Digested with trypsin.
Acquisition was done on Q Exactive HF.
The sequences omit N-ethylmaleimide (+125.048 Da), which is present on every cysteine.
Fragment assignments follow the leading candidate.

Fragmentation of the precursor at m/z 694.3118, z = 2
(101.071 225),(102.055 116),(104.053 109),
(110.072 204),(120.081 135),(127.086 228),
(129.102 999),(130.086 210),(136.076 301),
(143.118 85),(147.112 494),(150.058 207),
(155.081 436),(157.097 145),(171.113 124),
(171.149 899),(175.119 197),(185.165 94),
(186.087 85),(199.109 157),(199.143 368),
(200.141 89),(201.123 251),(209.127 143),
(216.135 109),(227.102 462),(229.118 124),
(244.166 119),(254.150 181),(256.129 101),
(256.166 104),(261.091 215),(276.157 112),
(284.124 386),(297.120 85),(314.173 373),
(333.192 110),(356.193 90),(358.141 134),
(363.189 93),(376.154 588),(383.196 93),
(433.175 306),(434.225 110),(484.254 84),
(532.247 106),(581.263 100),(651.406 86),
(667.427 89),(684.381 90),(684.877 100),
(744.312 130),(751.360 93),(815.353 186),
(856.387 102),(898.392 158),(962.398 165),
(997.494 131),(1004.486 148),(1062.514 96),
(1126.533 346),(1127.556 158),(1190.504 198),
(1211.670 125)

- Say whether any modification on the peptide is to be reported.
  Negative.

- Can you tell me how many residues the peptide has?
  It contains 14 residues.

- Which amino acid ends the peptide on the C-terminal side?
  M, methionine.

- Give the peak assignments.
  150.058 y1 +M
376.154 y3 +PE
433.175 y4 +G
532.247 y5 +V
171.113 b2 +VA
356.193 b4 +QG
484.254 b5 +Q
856.387 b9
261.091 y2-H2O
358.141 y3-H2O
143.118 a2
101.071 immonium Q
102.055 immonium E
104.053 immonium M

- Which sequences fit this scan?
  VAQGQGEGEVGPEM (prob. 0.99)

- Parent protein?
  NADH dehydrogenase [ubiquinone] 1 beta subcomplex subunit 7 (Ndufb7, D3ZLT1), residues 122 to 135.